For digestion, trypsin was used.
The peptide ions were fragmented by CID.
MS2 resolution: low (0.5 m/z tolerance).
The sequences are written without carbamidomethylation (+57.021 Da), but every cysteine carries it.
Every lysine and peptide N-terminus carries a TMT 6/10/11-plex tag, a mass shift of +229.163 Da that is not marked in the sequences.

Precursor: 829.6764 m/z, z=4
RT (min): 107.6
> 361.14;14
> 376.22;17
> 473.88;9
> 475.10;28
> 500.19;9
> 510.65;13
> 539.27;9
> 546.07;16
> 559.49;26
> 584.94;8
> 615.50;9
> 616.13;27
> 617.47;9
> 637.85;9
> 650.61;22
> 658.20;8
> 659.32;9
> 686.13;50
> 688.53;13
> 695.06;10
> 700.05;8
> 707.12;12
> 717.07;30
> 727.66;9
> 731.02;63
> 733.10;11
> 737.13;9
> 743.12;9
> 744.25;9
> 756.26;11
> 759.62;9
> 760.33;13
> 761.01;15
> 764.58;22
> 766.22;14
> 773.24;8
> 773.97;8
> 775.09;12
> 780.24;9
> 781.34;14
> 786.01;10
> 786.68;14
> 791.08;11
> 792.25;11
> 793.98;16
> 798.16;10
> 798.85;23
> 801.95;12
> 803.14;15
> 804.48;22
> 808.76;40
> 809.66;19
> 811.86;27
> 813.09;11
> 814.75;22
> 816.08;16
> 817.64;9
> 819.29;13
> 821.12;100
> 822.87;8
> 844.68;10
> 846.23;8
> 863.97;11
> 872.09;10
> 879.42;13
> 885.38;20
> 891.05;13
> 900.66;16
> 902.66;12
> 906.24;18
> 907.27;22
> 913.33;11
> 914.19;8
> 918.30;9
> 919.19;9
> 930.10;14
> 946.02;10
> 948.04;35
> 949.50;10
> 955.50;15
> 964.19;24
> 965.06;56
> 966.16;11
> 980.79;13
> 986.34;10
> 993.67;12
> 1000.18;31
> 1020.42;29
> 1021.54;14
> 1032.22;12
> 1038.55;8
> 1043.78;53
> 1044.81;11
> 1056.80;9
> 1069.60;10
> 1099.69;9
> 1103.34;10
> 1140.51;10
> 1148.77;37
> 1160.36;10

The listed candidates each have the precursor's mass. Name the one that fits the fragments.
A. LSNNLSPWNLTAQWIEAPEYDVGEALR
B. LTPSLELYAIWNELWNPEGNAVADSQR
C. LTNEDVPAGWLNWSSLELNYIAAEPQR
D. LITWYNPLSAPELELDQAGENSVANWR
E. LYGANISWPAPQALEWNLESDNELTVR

Chosen: D (LITWYNPLSAPELELDQAGENSVANWR).

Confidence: 99%
Peak labels:
- 361.14: y2
- 475.10: y3
- 546.07: y4
- 846.23: y7
- 1032.22: y9
- 1103.34: y10
- 1000.18: y18²⁺
- 1043.78: y19²⁺
- 1148.77: y21²⁺
- 1020.42: b6
- 1021.54: b6 13C